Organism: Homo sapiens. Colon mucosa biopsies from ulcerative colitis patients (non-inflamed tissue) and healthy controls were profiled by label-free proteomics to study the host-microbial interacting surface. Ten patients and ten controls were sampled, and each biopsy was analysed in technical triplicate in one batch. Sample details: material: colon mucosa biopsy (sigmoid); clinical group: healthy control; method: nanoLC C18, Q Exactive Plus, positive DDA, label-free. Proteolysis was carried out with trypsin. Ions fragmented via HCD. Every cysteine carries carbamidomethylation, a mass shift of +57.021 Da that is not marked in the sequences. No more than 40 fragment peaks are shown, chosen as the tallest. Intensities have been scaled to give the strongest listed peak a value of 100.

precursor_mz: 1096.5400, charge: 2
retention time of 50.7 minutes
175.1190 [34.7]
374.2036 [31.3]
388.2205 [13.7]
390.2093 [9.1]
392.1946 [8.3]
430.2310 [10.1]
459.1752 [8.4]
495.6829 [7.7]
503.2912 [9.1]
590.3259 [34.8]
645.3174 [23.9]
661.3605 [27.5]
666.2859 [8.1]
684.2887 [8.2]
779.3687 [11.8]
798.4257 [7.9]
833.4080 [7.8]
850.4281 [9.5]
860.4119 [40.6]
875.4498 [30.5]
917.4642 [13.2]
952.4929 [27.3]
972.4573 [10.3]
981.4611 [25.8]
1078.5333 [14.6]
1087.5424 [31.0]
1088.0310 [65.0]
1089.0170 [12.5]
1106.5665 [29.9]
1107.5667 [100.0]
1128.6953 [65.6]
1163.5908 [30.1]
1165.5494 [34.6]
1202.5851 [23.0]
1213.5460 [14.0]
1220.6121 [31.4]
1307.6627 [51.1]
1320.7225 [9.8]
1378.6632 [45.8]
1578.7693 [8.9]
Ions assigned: 175.1190 (y1), 390.2093 (y3), 503.2912 (y4), 590.3259 (y5), 661.3605 (y6), 798.4257 (y7), 952.4929 (y9), 1106.5665 (y11), 1163.5908 (y12), 1220.6121 (y13), 1307.6627 (y14), 1378.6632 (y15), 1202.5851 (y13-H2O), 645.3174 (y14-H2O++), 684.2887 (b9-NH3), 1165.5494 (b15-H2O), 1087.5424 (p-H2O++), 1088.0310 (p-NH3++)
Peptide call: QGLSGGGGSLASGGPGPGHASLSQR (prob. 0.99)
Calculated mass: 2191.0730 Da
Error: -3.4 ppm
Bond coverage: 12 of 24
Order not fixed by the main ion series: Q1-L10, P15-G16, P17-G18, S23-Q24